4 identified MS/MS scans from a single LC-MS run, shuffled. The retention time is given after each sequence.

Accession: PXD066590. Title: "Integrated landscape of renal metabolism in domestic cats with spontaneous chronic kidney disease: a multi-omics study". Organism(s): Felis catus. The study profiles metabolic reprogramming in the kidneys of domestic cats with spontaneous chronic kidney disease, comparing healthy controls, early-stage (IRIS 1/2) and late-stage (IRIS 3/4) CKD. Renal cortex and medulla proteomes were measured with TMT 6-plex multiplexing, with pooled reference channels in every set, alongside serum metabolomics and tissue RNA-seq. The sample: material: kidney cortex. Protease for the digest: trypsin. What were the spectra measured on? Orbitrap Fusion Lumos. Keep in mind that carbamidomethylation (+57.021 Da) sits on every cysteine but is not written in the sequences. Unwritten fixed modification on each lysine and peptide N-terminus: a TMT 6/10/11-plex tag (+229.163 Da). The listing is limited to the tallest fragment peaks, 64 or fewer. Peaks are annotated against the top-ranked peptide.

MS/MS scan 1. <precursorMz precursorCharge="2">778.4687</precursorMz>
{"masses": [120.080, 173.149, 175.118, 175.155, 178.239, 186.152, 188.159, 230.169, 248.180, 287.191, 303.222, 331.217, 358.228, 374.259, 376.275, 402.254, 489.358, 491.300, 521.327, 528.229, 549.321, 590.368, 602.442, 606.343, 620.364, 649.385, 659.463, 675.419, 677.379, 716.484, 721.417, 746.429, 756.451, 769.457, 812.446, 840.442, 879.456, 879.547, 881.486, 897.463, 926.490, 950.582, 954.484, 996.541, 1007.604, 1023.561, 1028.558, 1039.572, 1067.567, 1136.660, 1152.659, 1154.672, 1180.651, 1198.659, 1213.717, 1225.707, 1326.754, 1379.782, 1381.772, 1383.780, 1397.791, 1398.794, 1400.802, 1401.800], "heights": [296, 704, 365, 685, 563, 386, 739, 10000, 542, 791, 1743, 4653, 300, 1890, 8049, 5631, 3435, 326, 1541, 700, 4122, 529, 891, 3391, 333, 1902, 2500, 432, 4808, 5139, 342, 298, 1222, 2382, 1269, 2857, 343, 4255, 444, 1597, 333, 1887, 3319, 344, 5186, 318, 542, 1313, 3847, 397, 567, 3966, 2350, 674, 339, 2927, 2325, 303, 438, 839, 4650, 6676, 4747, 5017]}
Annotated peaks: 376.275 is y1, 489.358 is y2, 602.442 is y3, 659.463 is y4, 716.484 is y5, 879.547 is y6, 950.582 is y7, 1007.604 is y8, 1154.672 is y9, 1225.707 is y10, 331.217 is b1, 402.254 is b2, 549.321 is b3, 606.343 is b4, 677.379 is b5, 840.442 is b6, 897.463 is b7, 954.484 is b8, 1067.567 is b9, 1180.651 is b10, 879.456 is b7-H2O, 303.222 is a1, 374.259 is a2, 521.327 is a3, 649.385 is a5, 812.446 is a6, 926.490 is a8, 1039.572 is a9, 1152.659 is a10, 769.457 is precursor-H2O++, 120.080 is Imm-F, 230.169 is intact tag
Likeliest peptide: TAFGAYGGLLK (99%)
RT (min): 122.7

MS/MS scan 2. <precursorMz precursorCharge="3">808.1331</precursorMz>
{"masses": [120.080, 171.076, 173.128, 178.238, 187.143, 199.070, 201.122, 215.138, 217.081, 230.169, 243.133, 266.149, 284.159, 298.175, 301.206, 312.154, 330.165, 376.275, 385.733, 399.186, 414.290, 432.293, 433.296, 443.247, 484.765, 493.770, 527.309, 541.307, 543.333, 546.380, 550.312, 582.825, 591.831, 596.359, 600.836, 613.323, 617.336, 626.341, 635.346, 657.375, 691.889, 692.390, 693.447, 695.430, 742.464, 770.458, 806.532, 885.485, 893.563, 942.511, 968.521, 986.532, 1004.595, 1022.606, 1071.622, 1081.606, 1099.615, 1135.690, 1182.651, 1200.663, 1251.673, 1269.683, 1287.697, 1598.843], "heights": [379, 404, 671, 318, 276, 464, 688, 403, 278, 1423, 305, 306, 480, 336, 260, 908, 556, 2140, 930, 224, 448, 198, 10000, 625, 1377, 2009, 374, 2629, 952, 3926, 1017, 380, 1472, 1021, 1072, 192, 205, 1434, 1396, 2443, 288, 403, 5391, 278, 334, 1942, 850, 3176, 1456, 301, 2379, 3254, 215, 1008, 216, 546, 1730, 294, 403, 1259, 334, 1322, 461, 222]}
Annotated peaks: 376.275 is y1, 433.296 is y2, 546.380 is y3, 693.447 is y4, 806.532 is y5, 893.563 is y6, 1022.606 is y7, 1135.690 is y8, 301.206 is b1, 414.290 is b2, 543.333 is b3, 657.375 is b4, 770.458 is b5, 885.485 is b6, 986.532 is b7, 1099.615 is b8, 1200.663 is b9, 1287.697 is b10, 1004.595 is y7-H2O, 968.521 is b7-H2O, 1081.606 is b8-H2O, 1182.651 is b9-H2O, 1269.683 is b10-H2O, 1598.843 is b13-H2O, 742.464 is a5, 1071.622 is a8, 173.128 is internal SL-CO, 187.143 is internal TL-CO, 199.070 is internal DT-H2O, 201.122 is internal SL, 215.138 is internal TL, 217.081 is internal DT, 243.133 is internal IE, 312.154 is internal IDT-H2O, 330.165 is internal IDT, 443.247 is internal IDTL, 120.080 is Imm-F, 230.169 is intact tag
Likeliest peptide: AIENIDTLTSLESLFLGK (99%)
RT (min): 167.4

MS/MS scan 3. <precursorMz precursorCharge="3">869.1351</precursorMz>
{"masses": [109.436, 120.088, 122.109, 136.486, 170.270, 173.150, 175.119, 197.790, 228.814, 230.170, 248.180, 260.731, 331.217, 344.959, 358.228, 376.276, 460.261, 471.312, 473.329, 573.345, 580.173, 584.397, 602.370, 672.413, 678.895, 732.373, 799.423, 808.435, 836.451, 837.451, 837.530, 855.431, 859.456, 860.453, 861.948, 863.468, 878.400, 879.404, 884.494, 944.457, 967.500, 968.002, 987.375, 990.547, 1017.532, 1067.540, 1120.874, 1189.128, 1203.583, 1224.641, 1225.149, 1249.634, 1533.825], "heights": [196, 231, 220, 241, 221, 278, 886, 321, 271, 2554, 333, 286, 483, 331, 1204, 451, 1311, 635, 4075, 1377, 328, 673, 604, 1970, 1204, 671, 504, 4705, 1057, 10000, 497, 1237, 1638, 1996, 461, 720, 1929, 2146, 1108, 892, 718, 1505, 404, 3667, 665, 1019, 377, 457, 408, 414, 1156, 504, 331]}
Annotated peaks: 376.276 is y1, 473.329 is y2, 602.370 is y3, 990.547 is y6, 1249.634 is y9, 967.500 is y13++, 331.217 is b1, 460.261 is b2, 573.345 is b3, 672.413 is b4, 884.494 is b6, 678.895 is b8++, 808.435 is b11++, 799.423 is b11-H2O++, 863.468 is precursor-NH3+++, 230.170 is intact tag, 968.002 is y13++ isotope
Likeliest peptide: TEIVPDKDGSDPYQEPK (99%)
RT (min): 72.3

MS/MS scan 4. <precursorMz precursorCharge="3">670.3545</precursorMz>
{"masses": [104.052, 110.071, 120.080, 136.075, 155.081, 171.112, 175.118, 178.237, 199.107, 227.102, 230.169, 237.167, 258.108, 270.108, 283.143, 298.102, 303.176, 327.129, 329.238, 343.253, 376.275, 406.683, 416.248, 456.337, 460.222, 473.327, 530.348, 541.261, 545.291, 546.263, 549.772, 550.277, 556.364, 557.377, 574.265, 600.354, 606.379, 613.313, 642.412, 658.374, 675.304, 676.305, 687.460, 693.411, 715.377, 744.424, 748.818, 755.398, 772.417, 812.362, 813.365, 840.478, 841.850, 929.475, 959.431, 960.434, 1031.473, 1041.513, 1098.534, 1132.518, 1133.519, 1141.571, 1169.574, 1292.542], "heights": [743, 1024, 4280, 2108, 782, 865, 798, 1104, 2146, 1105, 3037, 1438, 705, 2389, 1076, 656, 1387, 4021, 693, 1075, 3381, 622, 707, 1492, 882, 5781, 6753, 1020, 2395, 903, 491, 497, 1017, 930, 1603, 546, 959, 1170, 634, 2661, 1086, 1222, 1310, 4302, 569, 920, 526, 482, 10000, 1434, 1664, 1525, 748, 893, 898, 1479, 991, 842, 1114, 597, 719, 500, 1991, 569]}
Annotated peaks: 376.275 is y1, 473.327 is y2, 237.167 is y2++, 530.348 is y3, 693.411 is y4, 840.478 is y5, 416.248 is b1, 545.291 is b2, 658.374 is b3, 772.417 is b4, 1041.513 is b7, 1098.534 is b8, 1169.574 is b9, 744.424 is a4, 155.081 is internal PG, 270.108 is internal PGD, 327.129 is internal PGDG, 120.080 is Imm-F, 136.075 is Imm-Y, 230.169 is intact tag
Likeliest peptide: WELNPGDGAFYGPK (99%)
RT (min): 133.8